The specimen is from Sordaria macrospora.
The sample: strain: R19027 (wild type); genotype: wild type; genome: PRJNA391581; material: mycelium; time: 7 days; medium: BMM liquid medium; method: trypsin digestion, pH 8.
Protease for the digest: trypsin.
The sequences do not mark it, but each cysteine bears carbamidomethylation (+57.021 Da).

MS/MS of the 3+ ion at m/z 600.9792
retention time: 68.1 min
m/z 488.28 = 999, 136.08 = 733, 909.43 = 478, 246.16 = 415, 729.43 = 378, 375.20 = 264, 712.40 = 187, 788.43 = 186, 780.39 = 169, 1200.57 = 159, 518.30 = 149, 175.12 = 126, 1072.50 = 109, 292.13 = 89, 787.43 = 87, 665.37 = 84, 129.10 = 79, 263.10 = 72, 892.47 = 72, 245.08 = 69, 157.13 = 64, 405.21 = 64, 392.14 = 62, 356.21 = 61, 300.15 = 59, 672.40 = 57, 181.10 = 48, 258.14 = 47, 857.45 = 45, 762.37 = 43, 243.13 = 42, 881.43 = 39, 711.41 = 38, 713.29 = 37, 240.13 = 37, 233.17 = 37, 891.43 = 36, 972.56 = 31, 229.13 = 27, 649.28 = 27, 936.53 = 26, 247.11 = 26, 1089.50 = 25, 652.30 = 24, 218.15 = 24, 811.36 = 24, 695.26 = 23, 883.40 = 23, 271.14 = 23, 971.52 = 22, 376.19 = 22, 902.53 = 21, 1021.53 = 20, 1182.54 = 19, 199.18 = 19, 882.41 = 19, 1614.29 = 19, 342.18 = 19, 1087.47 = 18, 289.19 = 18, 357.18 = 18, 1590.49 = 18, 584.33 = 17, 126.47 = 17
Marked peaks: 175.12 (y1) | 246.16 (y2) | 375.20 (y3) | 488.28 (y4) | 729.43 (y6) | 1021.53 (y8) | 258.14 (b2) | 405.21 (b3) | 518.30 (b4) | 665.37 (b5) | 780.39 (b6) | 909.43 (b7) | 1072.50 (b8) | 1200.57 (b9) | 229.13 (y2-NH3) | 357.18 (y3-H2O) | 711.41 (y6-H2O) | 712.40 (y6-NH3) | 356.21 (y6-H2O++) | 240.13 (b2-H2O) | 891.43 (b7-H2O) | 1182.54 (b9-H2O) | 243.13 (internal-LE) | 245.08 (internal-DE) | 263.10 (internal-FD) | 292.13 (internal-YQ) | 376.19 (internal-IFD) | 392.14 (internal-FDE) | 136.08 (imm. Y)
Peptide call: KEFIFDEYQILEAR
Chance of being right: 99%
PTMs: none
Chemical formula: C84H125N19O25
Monoisotopic mass: 1799.9094 Da
Precursor mass error: +3.5 ppm
Observed mass: 1799.916 Da